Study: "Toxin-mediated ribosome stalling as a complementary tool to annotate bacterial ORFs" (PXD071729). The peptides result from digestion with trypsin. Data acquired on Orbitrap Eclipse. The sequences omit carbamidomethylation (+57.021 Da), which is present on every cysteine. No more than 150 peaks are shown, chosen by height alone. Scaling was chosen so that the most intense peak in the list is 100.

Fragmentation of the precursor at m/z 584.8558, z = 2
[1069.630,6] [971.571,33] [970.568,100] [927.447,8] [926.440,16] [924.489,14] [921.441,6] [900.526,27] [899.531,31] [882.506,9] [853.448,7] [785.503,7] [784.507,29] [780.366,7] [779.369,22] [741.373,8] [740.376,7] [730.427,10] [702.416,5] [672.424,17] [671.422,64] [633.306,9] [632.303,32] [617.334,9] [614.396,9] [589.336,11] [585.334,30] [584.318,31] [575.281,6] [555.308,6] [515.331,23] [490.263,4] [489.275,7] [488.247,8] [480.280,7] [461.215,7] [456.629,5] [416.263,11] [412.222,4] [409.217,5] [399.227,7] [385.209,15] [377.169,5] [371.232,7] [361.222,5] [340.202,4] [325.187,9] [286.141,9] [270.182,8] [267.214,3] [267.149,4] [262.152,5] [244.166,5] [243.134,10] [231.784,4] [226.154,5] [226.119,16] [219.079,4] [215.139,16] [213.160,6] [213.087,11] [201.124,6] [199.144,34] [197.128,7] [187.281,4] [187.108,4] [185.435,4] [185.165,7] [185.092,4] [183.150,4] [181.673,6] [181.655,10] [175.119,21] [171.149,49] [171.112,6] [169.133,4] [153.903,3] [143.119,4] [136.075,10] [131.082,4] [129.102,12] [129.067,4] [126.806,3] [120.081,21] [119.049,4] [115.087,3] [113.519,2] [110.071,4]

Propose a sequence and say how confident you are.
VVADLGVVAVAR, probability 99%

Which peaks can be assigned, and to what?
175.119  y1
416.263  y4
515.331  y5
614.396  y6
671.422  y7
784.507  y8
899.531  y9
970.568  y10
1069.630  y11
199.144  b2
270.182  b3
385.209  b4
555.308  b6
882.506  y9-NH3
480.280  b5-H2O
171.149  a2
143.119  VA-CO internal
171.112  VA internal
286.141  VAD internal
399.227  VADL internal
672.424  y7 isotope
971.571  y10 isotope
Another precursor seems to contribute: ELFFGSPESR [z=2] - b2 243.134, y2 262.152, y4 488.247, y5 575.281, y6 632.303, y7 779.369, y8 926.440